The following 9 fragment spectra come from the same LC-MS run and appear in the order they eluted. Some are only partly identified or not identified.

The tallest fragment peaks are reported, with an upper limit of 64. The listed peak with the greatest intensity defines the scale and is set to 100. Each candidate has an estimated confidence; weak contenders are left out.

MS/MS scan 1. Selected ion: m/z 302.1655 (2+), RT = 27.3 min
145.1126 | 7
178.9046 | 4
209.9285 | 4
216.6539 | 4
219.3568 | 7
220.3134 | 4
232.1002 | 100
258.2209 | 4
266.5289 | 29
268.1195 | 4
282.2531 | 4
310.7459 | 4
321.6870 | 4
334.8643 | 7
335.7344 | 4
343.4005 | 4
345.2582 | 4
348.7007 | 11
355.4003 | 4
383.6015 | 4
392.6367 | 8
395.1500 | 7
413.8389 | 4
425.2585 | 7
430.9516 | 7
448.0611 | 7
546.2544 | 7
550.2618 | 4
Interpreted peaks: no ion series assigned
Sequence: none found

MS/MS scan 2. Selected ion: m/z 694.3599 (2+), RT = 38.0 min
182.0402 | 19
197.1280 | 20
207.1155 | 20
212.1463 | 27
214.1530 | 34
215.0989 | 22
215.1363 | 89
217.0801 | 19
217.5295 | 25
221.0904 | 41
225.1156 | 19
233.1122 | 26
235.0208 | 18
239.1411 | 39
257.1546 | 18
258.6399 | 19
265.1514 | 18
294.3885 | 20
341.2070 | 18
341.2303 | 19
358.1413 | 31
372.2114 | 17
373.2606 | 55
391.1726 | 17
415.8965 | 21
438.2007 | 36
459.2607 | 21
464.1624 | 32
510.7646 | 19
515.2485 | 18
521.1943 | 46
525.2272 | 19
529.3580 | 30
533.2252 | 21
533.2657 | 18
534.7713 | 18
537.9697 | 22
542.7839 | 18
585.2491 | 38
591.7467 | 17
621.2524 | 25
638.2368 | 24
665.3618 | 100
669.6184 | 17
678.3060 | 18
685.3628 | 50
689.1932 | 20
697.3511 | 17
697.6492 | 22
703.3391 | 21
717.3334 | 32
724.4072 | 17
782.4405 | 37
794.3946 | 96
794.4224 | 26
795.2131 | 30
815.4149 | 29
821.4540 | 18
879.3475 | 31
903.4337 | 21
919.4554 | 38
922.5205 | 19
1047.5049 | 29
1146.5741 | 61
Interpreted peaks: 919.4554 -> y8, 1047.5049 -> y9, 1146.5741 -> y10, 515.2485 -> y4-NH3, 724.4072 -> b7-H2O, 214.1530 -> a2, 685.3628 -> prec-H2O^2+
Sequence: QLVQTTANELDR - 0.45

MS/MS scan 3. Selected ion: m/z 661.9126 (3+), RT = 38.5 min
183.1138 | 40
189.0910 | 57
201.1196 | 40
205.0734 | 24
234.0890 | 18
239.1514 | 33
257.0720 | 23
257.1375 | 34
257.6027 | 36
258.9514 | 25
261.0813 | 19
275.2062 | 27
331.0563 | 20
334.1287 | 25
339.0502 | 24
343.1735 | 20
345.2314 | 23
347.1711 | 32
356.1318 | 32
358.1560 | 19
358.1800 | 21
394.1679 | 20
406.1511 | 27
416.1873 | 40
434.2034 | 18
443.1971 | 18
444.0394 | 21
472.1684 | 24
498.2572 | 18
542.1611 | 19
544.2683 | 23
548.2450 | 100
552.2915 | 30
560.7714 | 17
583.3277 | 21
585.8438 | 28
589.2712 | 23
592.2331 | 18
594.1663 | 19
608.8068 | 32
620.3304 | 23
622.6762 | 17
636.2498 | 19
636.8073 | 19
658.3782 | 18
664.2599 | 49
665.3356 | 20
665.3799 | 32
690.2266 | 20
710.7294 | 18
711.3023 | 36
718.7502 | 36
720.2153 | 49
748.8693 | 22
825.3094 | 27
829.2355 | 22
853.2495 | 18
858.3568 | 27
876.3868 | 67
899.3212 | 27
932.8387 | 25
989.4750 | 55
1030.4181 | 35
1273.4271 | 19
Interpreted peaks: no ion series assigned
Sequence: unassigned

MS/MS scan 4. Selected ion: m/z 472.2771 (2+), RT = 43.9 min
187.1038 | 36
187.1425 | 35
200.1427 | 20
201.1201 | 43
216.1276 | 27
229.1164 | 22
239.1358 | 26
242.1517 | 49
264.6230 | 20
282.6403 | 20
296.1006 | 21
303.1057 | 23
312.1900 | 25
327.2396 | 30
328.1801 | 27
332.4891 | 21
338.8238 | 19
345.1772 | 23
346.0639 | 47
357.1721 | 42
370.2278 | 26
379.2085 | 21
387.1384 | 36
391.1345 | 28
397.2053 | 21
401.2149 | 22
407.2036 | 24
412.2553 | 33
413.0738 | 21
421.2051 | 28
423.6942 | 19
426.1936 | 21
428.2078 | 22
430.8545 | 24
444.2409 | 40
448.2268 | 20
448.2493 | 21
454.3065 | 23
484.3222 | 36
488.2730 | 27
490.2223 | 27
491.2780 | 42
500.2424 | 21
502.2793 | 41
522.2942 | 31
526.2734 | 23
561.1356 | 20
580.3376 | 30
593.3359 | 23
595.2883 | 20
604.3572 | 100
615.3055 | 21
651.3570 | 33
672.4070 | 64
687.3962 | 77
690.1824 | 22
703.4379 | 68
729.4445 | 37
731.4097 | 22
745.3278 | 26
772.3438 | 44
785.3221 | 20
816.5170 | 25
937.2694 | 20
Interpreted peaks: no ion series assigned
Sequence: unassigned

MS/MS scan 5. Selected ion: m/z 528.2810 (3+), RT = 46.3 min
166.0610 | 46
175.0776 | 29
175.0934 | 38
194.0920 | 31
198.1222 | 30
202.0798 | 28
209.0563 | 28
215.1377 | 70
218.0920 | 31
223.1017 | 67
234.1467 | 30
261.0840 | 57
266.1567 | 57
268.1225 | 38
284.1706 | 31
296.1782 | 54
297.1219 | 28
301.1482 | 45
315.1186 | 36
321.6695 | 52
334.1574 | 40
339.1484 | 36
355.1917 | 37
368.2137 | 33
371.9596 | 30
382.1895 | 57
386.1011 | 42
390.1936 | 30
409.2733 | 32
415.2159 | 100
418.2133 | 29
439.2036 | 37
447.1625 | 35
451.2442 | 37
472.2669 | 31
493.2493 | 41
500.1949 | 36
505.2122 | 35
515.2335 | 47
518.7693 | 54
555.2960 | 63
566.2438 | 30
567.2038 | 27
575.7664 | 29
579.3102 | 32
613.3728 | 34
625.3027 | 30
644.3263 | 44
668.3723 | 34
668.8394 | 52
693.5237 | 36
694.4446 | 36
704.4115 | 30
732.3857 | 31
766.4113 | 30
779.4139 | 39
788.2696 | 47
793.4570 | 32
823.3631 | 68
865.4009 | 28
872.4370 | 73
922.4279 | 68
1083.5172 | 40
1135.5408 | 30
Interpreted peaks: no ion series assigned
Sequence: none found

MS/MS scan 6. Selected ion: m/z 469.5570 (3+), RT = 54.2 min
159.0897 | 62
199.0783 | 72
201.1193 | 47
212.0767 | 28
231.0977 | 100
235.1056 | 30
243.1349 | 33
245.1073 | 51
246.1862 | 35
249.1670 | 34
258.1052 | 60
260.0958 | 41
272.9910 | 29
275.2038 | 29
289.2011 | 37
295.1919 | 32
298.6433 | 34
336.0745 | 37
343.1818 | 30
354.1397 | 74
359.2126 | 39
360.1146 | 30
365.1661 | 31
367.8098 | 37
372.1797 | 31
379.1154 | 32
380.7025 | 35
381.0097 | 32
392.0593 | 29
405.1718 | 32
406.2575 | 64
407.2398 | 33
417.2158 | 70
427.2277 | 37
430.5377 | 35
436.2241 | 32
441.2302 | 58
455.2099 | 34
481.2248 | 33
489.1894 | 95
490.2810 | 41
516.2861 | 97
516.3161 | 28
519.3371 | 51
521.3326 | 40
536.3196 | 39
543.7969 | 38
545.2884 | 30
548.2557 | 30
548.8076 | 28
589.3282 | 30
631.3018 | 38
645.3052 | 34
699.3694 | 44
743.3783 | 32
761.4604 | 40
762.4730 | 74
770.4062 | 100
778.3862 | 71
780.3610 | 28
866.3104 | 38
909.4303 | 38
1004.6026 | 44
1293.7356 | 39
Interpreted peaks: no ion series assigned
Sequence: no peptide assigned

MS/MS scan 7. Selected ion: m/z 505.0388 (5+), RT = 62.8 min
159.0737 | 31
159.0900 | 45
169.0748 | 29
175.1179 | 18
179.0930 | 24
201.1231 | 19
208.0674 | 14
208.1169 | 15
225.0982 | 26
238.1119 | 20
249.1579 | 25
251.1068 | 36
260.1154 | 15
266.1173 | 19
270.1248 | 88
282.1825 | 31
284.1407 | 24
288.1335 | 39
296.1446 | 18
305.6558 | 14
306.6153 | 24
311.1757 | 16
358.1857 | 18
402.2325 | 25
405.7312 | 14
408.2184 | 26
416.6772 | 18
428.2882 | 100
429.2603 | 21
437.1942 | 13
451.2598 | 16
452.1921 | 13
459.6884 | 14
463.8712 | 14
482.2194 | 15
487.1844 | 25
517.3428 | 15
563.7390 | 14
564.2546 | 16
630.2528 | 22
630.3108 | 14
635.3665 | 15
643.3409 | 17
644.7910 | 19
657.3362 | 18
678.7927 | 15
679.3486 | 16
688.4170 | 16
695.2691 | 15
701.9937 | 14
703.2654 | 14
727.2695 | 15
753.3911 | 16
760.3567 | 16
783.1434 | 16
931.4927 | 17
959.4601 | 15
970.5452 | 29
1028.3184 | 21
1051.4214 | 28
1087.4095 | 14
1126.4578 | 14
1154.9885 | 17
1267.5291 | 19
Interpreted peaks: no ion series assigned
Sequence: none found

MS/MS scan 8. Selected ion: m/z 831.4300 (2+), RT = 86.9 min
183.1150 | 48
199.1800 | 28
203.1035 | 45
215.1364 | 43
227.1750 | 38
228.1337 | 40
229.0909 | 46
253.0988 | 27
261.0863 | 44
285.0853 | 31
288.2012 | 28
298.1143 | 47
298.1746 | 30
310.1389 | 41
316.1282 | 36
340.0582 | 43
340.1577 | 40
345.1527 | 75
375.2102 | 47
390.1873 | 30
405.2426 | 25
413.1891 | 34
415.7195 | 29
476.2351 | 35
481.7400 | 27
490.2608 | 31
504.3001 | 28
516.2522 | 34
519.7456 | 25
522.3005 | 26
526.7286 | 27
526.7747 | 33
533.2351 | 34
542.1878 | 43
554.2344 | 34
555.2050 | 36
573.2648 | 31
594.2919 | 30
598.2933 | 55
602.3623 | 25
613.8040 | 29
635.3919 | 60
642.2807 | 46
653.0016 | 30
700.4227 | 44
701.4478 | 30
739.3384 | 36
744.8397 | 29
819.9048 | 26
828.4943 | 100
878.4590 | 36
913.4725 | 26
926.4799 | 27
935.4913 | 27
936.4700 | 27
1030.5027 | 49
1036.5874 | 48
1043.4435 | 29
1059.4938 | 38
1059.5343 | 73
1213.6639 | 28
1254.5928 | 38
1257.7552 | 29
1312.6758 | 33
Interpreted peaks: no ion series assigned
Sequence: no peptide assigned

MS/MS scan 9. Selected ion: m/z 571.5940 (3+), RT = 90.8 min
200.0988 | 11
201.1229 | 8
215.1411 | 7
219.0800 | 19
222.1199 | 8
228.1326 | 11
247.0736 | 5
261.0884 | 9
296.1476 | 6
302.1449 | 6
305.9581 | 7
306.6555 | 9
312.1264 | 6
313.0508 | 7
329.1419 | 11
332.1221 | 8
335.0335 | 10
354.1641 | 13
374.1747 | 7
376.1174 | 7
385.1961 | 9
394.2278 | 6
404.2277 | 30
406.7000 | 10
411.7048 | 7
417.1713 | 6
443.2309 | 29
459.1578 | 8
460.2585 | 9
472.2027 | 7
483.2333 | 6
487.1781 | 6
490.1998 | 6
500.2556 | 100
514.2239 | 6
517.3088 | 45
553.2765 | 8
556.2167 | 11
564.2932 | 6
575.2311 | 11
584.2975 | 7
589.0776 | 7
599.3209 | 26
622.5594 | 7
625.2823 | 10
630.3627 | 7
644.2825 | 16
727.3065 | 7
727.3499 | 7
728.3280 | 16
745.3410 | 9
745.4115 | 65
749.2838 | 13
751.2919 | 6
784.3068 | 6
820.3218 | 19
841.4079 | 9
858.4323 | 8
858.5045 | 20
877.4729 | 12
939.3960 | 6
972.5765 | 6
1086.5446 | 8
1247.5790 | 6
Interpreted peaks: no ion series assigned
Sequence: unidentified

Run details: The biological source of the sample is Rattus norvegicus. The sample: strain: Sprague-Dawley; material: liver tissue. Enzymatic digestion was performed using trypsin. Analysis was carried out on impact II.